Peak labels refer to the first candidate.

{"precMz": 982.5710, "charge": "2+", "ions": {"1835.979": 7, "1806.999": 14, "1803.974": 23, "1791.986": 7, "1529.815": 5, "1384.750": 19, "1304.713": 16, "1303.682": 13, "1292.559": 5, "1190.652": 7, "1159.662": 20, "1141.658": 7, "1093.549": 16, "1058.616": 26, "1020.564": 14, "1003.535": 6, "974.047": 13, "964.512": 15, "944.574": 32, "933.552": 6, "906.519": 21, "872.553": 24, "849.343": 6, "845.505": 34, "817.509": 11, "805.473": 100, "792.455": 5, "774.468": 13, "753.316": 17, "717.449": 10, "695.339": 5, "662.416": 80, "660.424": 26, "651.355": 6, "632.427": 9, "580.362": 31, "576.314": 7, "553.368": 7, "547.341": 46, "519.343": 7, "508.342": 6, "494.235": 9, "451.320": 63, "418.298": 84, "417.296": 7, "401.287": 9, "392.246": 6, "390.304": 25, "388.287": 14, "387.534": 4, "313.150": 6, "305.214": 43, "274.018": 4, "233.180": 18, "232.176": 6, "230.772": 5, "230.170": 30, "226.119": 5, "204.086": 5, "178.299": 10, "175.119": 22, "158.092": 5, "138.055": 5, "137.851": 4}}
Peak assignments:
451.320: y1+ +K[TMTpro]
580.362: y2+ +E
805.473: y4+ +PQ
906.519: y5+ +T
1020.564: y6+ +N
1304.713: y10+
418.298: b1+ +[TMTpro]-L
547.341: b2+ +E
660.424: b3+ +L
717.449: b4+ +G
774.468: b5+ +G
845.505: b6+ +A
944.574: b7+ +V
1058.616: b8+ +N
1159.662: b9+ +T
1003.535: y6-NH3+
1529.815: y12-NH3+
1141.658: b9-H2O+
390.304: a1+
519.343: a2+
632.427: a3+
817.509: a6+
974.047: precursor-NH3++
226.119: int(PQ)
313.150: int(NTP)
305.214: intact tag
Interpretation: [TMTpro]-LELGGAVNTPQEK[TMTpro]
Match confidence: confident
Chemical formula: C74[13C]14H148N18[15N]4O27
Calculated mass: 1963.1235 Da
Error: +2.0 ppm
Share of listed intensity explained: 59%
Bond coverage: 11 of 12
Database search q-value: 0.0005
Species: Mus musculus
Order not fixed by the main ion series: P10-Q11

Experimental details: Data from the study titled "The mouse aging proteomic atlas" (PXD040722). This one is from Mus musculus. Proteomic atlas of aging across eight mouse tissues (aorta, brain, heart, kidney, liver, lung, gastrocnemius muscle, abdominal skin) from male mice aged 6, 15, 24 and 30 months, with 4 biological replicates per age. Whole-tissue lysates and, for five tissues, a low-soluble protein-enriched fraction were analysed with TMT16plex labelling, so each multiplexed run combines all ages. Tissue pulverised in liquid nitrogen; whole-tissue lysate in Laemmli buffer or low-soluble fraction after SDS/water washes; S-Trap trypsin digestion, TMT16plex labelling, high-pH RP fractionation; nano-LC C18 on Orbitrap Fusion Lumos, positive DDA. Recorded for this sample: strain: C57BL/6J; genotype: wild type; mixed in run: ages 6, 15, 24 and 30 months. Proteins were cut into peptides with trypsin. These spectra were measured on Orbitrap Fusion Lumos.